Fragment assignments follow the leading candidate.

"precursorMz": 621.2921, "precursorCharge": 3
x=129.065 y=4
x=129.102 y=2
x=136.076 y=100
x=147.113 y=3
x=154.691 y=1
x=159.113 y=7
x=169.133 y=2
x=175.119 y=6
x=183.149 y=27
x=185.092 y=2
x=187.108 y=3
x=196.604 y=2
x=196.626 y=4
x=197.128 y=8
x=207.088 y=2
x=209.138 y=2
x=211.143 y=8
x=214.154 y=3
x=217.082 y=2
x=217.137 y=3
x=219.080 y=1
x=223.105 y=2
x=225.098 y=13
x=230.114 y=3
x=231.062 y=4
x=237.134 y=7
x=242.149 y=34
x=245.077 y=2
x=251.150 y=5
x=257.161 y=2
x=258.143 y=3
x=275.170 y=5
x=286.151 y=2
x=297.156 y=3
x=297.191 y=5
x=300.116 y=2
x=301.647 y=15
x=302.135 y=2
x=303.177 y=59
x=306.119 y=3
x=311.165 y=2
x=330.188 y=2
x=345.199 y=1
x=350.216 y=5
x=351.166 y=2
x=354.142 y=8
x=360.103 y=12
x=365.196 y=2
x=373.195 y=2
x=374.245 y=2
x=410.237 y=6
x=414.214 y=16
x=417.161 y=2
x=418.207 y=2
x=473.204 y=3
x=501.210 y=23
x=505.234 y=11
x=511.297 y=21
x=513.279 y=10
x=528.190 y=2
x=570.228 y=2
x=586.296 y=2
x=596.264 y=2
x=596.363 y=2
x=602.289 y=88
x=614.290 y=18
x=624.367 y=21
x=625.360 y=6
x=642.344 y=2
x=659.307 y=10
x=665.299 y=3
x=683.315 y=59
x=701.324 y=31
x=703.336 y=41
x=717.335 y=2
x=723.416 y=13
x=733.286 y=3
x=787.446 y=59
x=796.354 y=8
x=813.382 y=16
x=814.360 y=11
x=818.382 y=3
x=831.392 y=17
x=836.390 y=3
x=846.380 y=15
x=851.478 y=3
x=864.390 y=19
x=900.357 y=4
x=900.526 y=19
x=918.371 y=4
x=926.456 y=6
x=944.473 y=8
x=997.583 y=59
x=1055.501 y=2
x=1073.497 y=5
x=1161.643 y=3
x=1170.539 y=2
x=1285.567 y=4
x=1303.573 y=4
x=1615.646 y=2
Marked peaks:
602.289	y5+
303.177	y2+
703.336	y6+
242.149	b3+
831.392	y7+
813.382	y7-H2O+
301.647	y5++
360.103	internal-DDE
814.360	y7-NH3+
505.234	y4+
944.473	y8+
175.119	y1+
1285.567	y11-H2O+
1303.573	y11+
129.065	b2+
214.154	a3+
302.135	internal-SVD
1055.501	y9-H2O+
418.207	y3+
417.161	internal-SVDD
1170.539	y10-H2O+
286.151	y2-NH3+
300.116	internal-PSD
Candidate peptides: {"GALMSVDDELQTPSDQR": 0.99}
Formula: C75H124N22O31S | Calculated mass: 1860.8524 Da | Bond coverage: 11 of 16 | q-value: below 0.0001 | Protein's organism: Sordaria macrospora | Neutral mass: 1860.854 Da | Residues whose order the peaks leave open: G1-A2, M4-V6, D7-E9
Likely also present: HSEFISYPIYLHVQK [z=3] - y1+ 147.113, b2+ 225.098, y2+ 275.170, b3+ 354.142, b4+ 501.210, y4+ 511.297, b5+ 614.290, b6+ 701.324, y6+ 787.446, b7+ 864.390, y7+ 900.526, y8+ 997.583

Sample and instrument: The sample under study is from Sordaria macrospora. Conditions of this sample: strain: R19027 (wild type); genotype: wild type; genome: PRJNA391581; material: mycelium; time: 7 days; medium: BMM liquid medium; method: trypsin digestion, pH 8. The protease here was trypsin.